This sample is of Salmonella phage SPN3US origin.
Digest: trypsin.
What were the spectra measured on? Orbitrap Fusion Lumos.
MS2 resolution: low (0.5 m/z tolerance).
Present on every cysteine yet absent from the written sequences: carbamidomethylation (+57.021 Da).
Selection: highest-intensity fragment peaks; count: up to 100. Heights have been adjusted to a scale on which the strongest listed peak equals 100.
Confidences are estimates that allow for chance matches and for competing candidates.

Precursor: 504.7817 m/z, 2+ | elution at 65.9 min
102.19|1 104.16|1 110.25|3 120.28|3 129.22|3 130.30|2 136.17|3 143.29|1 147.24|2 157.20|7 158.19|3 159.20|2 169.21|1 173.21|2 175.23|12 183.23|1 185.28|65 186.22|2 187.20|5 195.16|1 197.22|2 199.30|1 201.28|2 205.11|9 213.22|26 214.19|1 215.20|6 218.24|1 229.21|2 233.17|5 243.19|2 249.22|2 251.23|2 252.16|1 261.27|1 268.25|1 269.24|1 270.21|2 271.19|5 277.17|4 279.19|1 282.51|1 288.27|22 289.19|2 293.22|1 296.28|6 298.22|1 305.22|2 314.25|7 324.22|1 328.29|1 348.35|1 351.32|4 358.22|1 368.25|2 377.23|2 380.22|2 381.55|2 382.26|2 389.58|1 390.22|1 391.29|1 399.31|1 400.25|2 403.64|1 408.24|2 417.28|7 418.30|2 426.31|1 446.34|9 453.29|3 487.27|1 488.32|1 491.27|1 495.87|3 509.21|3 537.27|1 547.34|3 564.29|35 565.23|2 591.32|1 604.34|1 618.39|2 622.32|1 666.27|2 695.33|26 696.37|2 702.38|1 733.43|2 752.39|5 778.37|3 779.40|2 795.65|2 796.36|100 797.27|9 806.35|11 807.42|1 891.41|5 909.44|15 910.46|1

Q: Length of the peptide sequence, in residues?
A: 8 amino acid residues.

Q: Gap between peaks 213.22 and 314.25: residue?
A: A gap of 101.03 fits threonine (T), residue mass 101.05.

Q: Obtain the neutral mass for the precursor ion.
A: 1007.549 Da; that is (m/z − 1.00728) times 2.

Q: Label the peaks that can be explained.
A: {"y1 +R": 175.23, "y2 +L": 288.27, "y3 +E": 417.28, "y4 +F": 564.29, "y5 +M": 695.33, "y6 +T": 796.36, "y7 +L": 909.44, "b2 +VL": 213.22, "b3 +T": 314.25, "y1-H2O": 157.20, "y2-NH3": 271.19, "y3-NH3": 400.25, "y4-NH3": 547.34, "y6-H2O": 778.37, "y7-H2O": 891.41, "y7-H2O²⁺": 446.34, "b3-H2O": 296.28, "a2": 185.28, "a7": 806.35, "parent-H2O²⁺": 495.87, "imm(F)": 120.28, "y3+i": 418.30, "y4+i": 565.23, "y5+i": 696.37, "y6+i": 797.27, "y7+i": 910.46}

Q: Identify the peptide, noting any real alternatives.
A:
1. VLTMFELR | 99%

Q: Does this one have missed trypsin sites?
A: There are none.

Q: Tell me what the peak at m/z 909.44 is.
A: Assignment for m/z 909.44: y7, i.e. the last 7 residues (LTMFELR), charge 1+.

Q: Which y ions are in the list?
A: y1, y2, y3, y4, y5, y6 and y7.